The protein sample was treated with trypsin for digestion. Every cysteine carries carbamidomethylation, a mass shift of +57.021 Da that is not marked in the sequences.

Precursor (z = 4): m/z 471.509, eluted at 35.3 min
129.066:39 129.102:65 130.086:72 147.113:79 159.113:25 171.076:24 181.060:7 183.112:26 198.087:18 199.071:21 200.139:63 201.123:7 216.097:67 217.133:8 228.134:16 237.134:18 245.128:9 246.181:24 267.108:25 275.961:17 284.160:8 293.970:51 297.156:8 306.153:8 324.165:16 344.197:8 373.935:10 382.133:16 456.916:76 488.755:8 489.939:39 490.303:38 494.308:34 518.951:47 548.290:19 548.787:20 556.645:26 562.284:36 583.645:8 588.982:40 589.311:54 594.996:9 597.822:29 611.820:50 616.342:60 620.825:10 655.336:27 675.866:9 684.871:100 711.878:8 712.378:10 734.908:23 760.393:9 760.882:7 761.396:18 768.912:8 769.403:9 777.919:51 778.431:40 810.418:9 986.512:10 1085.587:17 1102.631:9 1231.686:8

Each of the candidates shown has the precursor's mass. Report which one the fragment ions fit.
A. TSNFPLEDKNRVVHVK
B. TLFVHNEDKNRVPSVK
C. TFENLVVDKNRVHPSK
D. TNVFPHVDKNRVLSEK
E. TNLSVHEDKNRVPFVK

Final answer: E, TNLSVHEDKNRVPFVK.

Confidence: secure
Assignments: {"y1-H2O": 129.102, "y1-NH3": 130.086, "y1": 147.113, "internal-LS-H2O": 183.112, "b2-H2O": 198.087, "b2-NH3": 199.071, "internal-NL-CO": 200.139, "internal-LS": 201.123, "b2": 216.097, "internal-PF-CO": 217.133, "internal-NL": 228.134, "internal-VH": 237.134, "internal-PF": 245.128, "y2": 246.181, "internal-HE": 267.108, "internal-SVH-H2O": 306.153, "internal-SVH": 324.165, "internal-VPF": 344.197, "internal-HED": 382.133, "y11³⁺": 456.916, "y12³⁺": 489.939, "y4": 490.303, "y8²⁺": 494.308, "y13³⁺": 518.951, "y14³⁺": 556.645, "y10²⁺": 616.342, "y11-H2O²⁺": 675.866, "y11²⁺": 684.871, "y13-H2O²⁺": 768.912, "y13-NH3²⁺": 769.403, "y13²⁺": 777.919, "b14-H2O²⁺": 810.418, "y9": 1102.631, "y10": 1231.686}